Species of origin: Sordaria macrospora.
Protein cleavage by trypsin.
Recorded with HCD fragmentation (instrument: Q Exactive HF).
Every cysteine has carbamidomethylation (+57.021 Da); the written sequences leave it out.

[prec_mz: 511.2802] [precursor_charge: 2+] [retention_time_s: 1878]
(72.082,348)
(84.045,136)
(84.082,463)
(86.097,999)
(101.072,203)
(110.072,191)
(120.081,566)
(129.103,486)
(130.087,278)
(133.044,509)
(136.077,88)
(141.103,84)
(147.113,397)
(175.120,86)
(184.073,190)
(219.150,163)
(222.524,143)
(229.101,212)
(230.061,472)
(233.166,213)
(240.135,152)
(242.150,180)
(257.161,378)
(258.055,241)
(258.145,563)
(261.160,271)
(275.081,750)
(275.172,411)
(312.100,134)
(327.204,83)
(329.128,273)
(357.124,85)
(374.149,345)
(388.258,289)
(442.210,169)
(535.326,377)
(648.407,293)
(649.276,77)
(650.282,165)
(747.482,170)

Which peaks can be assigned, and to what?
y1 at 147.113 | y2 at 275.172 | y3 at 388.258 | y4 at 535.326 | y5 at 648.407 | y6 at 747.482 | b2 at 275.081 | b3 at 374.149 | y1-H2O at 129.103 | y1-NH3 at 130.087 | y2-H2O at 257.161 | y2-NH3 at 258.145 | b2-NH3 at 258.055 | b3-NH3 at 357.124 | a1 at 133.044 | int LF-CO at 233.166 | int IQ at 242.150 | int LF at 261.160 | int NVL at 327.204 | imm V at 72.082 | imm Q-NH3 at 84.045 | imm K-NH3 at 84.082 | imm L/I at 86.097 | imm Q at 101.072 | imm F at 120.081

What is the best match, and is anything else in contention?
1. CNVLFIQK	99%

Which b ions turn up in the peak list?
b2 and b3.

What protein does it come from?
T-complex protein 1 subunit delta (SMACR_00605, A0A8S8ZHD3), residues 289 to 296.